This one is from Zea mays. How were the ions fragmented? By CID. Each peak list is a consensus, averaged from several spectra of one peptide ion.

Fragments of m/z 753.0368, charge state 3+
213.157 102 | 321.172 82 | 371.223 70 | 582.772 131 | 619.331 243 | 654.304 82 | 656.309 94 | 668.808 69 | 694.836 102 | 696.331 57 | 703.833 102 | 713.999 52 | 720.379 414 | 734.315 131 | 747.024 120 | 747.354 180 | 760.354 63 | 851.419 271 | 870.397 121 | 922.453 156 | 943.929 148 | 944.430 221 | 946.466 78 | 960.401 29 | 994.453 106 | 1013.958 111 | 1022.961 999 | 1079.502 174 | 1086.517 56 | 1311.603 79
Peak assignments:
321.172 → y3
619.331 → y6
720.379 → y7
851.419 → y8
922.453 → y9
1311.603 → y12
656.309 → y12^2
760.354 → y14^2
870.397 → y16^2
943.929 → y17^2
994.453 → y18^2
1022.961 → y19^2
1079.502 → y20^2
213.157 → b2
371.223 → b4
946.466 → b9
703.833 → b13^2
1013.958 → y19-H2O^2
747.024 → prec-H2O^3
747.354 → prec-NH3^3
944.430 → y17^2 13C
Potential peptides:
- VLGTFGYHAPEYAMTGQLSSK [secure]
Elemental formula: C102H153N25O31S; Matched intensity: 85%; Residues the ladder does not order: G6-Y7, H8-A9, P10-Y12, G16-L18, S19-K21